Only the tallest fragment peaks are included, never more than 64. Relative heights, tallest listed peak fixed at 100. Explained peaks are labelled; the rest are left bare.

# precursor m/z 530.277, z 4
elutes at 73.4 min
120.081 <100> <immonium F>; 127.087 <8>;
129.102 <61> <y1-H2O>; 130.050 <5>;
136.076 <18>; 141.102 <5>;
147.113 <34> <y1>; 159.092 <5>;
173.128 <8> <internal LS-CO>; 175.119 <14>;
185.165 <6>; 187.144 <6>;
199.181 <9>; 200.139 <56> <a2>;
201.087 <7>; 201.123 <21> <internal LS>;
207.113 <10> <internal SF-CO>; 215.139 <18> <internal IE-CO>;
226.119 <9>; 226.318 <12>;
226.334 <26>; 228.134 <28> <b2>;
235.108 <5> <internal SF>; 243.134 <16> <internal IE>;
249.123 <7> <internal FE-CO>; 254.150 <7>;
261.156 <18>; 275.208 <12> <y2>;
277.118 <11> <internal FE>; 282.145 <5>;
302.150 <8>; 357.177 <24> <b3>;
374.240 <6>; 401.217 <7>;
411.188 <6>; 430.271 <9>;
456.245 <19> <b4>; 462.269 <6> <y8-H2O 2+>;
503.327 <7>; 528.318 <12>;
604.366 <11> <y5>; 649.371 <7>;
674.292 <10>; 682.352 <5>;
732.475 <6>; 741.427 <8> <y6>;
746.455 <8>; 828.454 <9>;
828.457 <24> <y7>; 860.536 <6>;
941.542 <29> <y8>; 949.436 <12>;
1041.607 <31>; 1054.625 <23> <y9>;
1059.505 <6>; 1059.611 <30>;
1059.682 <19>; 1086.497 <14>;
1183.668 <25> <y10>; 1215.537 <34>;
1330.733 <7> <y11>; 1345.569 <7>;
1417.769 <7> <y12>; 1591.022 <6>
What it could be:
- NIEVMNSFELLSHTVEKK (99%)
Monoisotopic mass: 2117.0827 Da | Bond coverage: 13 of 17 | Neutral mass: 2117.079 Da | Stretches of unproven order: N1-I2, M5-N6, T14-E16

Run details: Sampled organism(s): Rattus norvegicus. The sample: strain: Brown Norway; material: visual cortex; treatment: orchiectomy. Digestion: trypsin. What were the spectra measured on? Orbitrap Exploris 480.